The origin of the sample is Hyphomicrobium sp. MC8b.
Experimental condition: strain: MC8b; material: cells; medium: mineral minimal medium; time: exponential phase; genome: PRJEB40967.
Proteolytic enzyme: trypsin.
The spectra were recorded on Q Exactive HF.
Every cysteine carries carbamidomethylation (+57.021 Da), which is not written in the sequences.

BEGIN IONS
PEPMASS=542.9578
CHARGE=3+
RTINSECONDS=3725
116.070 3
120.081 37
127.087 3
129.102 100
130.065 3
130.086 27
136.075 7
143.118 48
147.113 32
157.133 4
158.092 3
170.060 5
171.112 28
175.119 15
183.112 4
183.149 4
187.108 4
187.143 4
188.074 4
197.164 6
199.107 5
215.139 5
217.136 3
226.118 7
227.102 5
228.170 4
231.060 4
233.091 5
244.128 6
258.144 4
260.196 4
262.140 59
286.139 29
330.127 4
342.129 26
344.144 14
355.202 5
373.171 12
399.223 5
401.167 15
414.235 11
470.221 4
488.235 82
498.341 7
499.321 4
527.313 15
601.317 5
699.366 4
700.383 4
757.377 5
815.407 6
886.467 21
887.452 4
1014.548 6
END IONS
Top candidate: LGIDDVKADVLPEDK
How sure: high
Calculated mass: 1625.8512 Da
Precursor error: +0.2 ppm
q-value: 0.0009
Observed mass: 1625.852 Da
Order not shown by the fragments: I3-D4, D5-V6, K7-A8, P12-E13
Ion assignments: y1-18 at 129.102, y1-17 at 130.086, a2 at 143.118, y1 at 147.113, b2 at 171.112, internal PE-28 at 199.107, internal PE at 227.102, internal VK at 228.170, internal DD at 231.060, y2-18 at 244.128, y2 at 262.140, internal GID at 286.139, internal DDV at 330.127, internal PED at 342.129, internal IDD at 344.144, y3-18 at 373.171, b4 at 399.223, internal GIDD at 401.167, internal DVKA at 414.235, y4-18 at 470.221, y4 at 488.235, y5 at 601.317, y6 at 700.383, y14^2 at 757.377, y7 at 815.407, y9 at 1014.548